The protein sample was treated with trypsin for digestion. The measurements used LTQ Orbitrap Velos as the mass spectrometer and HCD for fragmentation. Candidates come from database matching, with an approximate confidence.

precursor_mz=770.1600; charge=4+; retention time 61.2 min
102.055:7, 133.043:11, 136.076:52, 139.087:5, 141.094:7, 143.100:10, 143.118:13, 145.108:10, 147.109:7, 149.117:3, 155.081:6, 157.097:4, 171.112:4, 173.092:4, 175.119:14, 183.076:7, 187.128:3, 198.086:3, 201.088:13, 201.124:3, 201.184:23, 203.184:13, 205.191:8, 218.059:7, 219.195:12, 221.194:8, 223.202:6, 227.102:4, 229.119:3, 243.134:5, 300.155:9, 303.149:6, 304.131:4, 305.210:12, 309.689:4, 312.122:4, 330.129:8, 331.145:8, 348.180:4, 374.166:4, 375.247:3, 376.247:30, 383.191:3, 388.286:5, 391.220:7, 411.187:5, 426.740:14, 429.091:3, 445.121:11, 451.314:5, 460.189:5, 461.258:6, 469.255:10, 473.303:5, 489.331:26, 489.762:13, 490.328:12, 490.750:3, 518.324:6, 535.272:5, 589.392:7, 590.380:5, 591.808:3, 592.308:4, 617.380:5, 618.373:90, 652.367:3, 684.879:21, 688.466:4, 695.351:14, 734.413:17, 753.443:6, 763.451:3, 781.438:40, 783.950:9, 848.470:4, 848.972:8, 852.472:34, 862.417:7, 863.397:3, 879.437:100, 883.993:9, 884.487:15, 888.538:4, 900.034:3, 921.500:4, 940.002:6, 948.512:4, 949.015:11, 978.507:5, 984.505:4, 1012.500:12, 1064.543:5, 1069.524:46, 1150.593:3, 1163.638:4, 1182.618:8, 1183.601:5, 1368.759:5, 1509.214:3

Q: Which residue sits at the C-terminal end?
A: The residue is arginine (R).

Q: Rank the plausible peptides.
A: [+304.2054]-ALEYAC[+57.0215]GIEAEVVGK[+304.2054]PSPEFFR
Probability correct: 99%
Also possible: none close

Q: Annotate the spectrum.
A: {"y1": 175.12, "y3": 469.26, "y5": 695.35, "y5(2+)": 348.18, "y7": 879.44, "y9": 1368.76, "y9(2+)": 684.88, "y10(2+)": 734.41, "y11(2+)": 783.95, "y12(2+)": 848.47, "y13(2+)": 883.99, "y14(2+)": 948.51, "b1": 376.25, "b2": 489.33, "b3": 618.37, "b4": 781.44, "b5": 852.47, "b6": 1012.50, "b7": 1069.52, "b8": 1182.62, "y7-NH3": 862.42, "y14-NH3(2+)": 940.00, "a3": 590.38, "a4": 753.44, "a6": 984.51, "internal-GI-CO": 143.12, "internal-VG": 157.10, "internal-GI": 171.11, "internal-EA-CO": 173.09, "internal-EA-H2O": 183.08, "internal-EA": 201.09, "internal-EV-CO": 201.12, "internal-C[+57.0215]G": 218.06, "internal-PE": 227.10, "internal-EV": 229.12, "internal-LE": 243.13, "internal-GIE": 300.16, "internal-EAE-H2O": 312.12, "internal-EAE": 330.13, "internal-C[+57.0215]GI": 331.15, "internal-PEF": 374.17, "internal-PSPE": 411.19, "internal-C[+57.0215]GIE": 460.19, "internal-GK[+304.2054]": 490.33, "internal-VGK[+304.2054]": 589.39, "internal-VVGK[+304.2054]": 688.47, "imm E": 102.06, "imm C(cam)": 133.04, "imm Y": 136.08, "cleaved tag": 305.21, "y13(2+)+i": 884.49}

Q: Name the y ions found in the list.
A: y1, y3, y5, y7, y9, y10, y11, y12, y13 and y14.

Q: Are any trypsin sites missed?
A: No.

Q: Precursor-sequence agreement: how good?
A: -1.4 ppm, based on a calculated m/z of 770.1611.

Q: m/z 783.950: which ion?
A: The annotation at m/z 783.950 is y11(2+), which stands for the last 11 residues (VVGKPSPEFFR), charge 2+.